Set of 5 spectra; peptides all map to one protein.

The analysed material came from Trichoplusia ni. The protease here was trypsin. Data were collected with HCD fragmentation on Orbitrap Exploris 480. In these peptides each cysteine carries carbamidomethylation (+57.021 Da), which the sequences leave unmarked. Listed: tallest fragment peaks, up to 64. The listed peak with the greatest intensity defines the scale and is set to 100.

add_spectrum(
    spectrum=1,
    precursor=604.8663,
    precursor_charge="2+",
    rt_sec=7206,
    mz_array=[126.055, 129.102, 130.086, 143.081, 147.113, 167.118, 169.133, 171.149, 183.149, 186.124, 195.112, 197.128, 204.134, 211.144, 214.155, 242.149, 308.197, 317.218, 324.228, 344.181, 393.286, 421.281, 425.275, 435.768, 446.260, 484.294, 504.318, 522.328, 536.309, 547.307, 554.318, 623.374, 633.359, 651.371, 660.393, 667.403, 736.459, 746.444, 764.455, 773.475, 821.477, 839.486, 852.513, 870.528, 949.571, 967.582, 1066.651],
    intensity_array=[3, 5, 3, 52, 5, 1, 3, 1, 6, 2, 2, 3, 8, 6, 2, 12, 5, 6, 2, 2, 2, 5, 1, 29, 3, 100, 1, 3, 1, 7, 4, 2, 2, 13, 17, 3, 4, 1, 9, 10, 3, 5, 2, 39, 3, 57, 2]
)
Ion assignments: y1-H2O = 129.102, y1-NH3 = 130.086, b1 = 143.081, y1 = 147.113, internal-PP-CO = 167.118, internal-VP-CO = 169.133, internal-PI-CO = 183.149, y2-H2O = 186.124, internal-PP = 195.112, internal-VP = 197.128, y2 = 204.134, internal-PI = 211.144, a2 = 214.155, b2 = 242.149, internal-PPI = 308.197, y3 = 317.218, internal-PIL = 324.228, internal-LTE = 344.181, internal-PPIL = 421.281, internal-PILT = 425.275, y8^2 = 435.768, y4 = 446.260, y9^2 = 484.294, internal-PPILT = 522.328, y5 = 547.307, internal-PILTE = 554.318, internal-PPILTE = 651.371, y6 = 660.393, internal-PILTEL = 667.403, y7 = 773.475, y8-H2O = 852.513, y8 = 870.528, y9-H2O = 949.571, y9 = 967.582, y10 = 1066.651
Interpretation: (+43.01)-VVPPILTELGK (fairly confident)

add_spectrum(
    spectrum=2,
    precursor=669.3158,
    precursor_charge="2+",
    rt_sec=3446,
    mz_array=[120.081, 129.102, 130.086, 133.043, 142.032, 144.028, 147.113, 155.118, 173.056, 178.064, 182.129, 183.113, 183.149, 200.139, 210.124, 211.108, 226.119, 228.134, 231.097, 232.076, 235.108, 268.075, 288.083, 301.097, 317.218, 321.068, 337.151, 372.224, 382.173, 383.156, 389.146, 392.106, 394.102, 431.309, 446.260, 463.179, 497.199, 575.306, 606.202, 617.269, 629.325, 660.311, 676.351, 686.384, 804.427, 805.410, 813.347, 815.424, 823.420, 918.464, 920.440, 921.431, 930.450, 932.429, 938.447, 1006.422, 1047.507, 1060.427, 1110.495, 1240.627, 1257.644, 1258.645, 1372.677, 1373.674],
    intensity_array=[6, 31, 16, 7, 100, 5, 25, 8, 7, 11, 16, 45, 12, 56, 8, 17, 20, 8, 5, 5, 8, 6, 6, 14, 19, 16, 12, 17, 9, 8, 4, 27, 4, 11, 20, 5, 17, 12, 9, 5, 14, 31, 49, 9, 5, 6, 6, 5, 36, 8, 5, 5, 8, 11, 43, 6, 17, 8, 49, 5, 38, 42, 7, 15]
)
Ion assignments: immonium F = 120.081, y1-H2O = 129.102, y1-NH3 = 130.086, y1 = 147.113, internal-GD = 173.056, a2 = 200.139, b2-H2O = 210.124, b2-NH3 = 211.108, b2 = 228.134, internal-TE = 231.097, internal-GDN(+0.98) = 288.083, y3 = 317.218, b4-H2O = 382.173, b4-NH3 = 383.156, y4 = 446.260, b5-H2O = 497.199, y5 = 575.306, precursor-H2O^2 = 660.311, y6 = 676.351, y7-H2O = 805.410, y7 = 823.420, y8-H2O = 920.440, y8 = 938.447, b10-H2O = 1060.427, y10 = 1110.495
Interpretation: QVGDN(+0.98)FTEEGLK (confident)

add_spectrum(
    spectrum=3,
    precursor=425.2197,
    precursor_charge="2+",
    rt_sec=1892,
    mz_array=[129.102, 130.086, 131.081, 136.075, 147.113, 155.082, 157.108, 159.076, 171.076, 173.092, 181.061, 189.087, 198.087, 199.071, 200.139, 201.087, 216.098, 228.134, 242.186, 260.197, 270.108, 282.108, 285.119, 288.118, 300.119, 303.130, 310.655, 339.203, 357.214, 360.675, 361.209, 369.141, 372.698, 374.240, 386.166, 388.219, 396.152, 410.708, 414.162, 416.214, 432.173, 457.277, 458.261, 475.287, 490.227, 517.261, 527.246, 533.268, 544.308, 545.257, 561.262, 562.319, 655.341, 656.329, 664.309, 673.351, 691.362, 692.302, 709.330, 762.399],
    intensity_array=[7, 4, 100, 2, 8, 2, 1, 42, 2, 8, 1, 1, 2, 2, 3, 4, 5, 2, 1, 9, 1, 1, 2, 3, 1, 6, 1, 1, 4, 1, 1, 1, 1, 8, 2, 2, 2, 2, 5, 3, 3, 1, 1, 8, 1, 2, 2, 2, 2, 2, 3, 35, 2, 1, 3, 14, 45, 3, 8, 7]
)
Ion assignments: y1-H2O = 129.102, y1-NH3 = 130.086, a2 = 131.081, y1 = 147.113, b2 = 159.076, internal-ST-H2O = 171.076, internal-AE-CO = 173.092, internal-ST = 189.087, internal-TN-H2O = 198.087, internal-NL-CO = 200.139, internal-AE = 201.087, internal-TN = 216.098, internal-NL = 228.134, y2-H2O = 242.186, y2 = 260.197, b3-H2O = 270.108, internal-STN-H2O = 285.119, b3 = 288.118, internal-STN = 303.130, y3-NH3 = 357.214, y7-H2O^2 = 372.698, y3 = 374.240, precursor-H2O^2 = 416.214, internal-ESTN = 432.173, y4-H2O = 457.277, y4-NH3 = 458.261, y4 = 475.287, y5-H2O = 544.308, y5 = 562.319, y6-H2O = 673.351, y6 = 691.362, y7 = 762.399
Interpretation: SAESTNLK (confident)

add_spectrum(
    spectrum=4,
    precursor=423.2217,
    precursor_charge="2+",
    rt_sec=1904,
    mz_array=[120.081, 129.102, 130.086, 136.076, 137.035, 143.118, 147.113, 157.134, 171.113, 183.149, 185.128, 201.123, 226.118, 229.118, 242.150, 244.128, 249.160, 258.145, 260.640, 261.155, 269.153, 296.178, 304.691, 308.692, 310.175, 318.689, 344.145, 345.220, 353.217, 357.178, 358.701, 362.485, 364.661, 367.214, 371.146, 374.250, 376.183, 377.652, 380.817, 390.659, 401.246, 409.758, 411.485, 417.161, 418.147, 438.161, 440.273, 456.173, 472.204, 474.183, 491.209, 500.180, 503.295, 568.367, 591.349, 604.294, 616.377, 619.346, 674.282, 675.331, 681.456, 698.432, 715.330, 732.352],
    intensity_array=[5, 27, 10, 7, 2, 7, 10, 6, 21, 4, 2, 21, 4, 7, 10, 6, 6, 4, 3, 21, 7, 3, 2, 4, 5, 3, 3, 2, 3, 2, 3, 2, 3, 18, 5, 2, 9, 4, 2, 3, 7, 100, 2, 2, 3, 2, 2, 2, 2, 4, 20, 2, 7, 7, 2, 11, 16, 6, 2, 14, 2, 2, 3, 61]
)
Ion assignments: y1-H2O = 129.102, y1-NH3 = 130.086, a2 = 143.118, y1 = 147.113, b2 = 171.113, b3 = 242.150, y2-NH3 = 244.128, y2 = 261.155, internal-IDD = 344.145, internal-GAID = 357.178, y3 = 376.183, y4-NH3 = 474.183, y4 = 491.209, y5 = 604.294, y6 = 675.331, y7-NH3 = 715.330, y7 = 732.352
Interpretation: IGAIDDNK (confident)

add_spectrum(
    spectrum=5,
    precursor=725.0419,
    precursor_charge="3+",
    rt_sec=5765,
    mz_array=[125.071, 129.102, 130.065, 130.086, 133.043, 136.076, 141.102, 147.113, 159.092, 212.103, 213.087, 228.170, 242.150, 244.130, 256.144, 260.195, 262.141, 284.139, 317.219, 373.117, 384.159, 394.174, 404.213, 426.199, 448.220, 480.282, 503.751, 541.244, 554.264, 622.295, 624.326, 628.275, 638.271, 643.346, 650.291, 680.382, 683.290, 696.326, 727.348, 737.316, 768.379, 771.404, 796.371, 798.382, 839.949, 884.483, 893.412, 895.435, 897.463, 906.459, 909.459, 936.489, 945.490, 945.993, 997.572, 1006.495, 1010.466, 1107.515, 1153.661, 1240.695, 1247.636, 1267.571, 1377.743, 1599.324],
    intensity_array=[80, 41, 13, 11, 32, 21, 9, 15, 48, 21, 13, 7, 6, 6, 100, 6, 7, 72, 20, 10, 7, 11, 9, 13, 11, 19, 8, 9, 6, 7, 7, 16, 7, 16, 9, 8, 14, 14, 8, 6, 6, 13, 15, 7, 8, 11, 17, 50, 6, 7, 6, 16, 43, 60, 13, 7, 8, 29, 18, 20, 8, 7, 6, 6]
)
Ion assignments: y1-H2O = 129.102, y1-NH3 = 130.086, immonium Y = 136.076, y1 = 147.113, immonium W = 159.092, internal-PN = 212.103, internal-LQ = 242.150, internal-SGV = 244.130, a2 = 256.144, y2 = 260.195, b2 = 284.139, y3 = 317.219, internal-YYG = 384.159, internal-PNVD = 426.199, y4 = 480.282, y5 = 643.346, internal-PNVDSH = 650.291, y6 = 771.404, y15^2 = 839.949, y7 = 884.483, y17-H2O^2 = 936.489, y17^2 = 945.490, y17^2 M+1 = 945.993, y8 = 997.572, y10 = 1153.661, y11 = 1240.695, y12 = 1377.743
Interpretation: PWPNVDSHSGVLLQYYGLK (confident)

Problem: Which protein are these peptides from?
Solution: Citrate synthase (LOC113496076, A0A7E5VS57).

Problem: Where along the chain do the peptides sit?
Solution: SAESTNLK (29-36), IGAIDDNK (229-236), QVGDNFTEEGLK (320-331), VVPPILTELGK (385-395), PWPNVDSHSGVLLQYYGLK (399-417).

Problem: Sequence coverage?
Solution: They account for 58 of the protein's 465 residues (12%).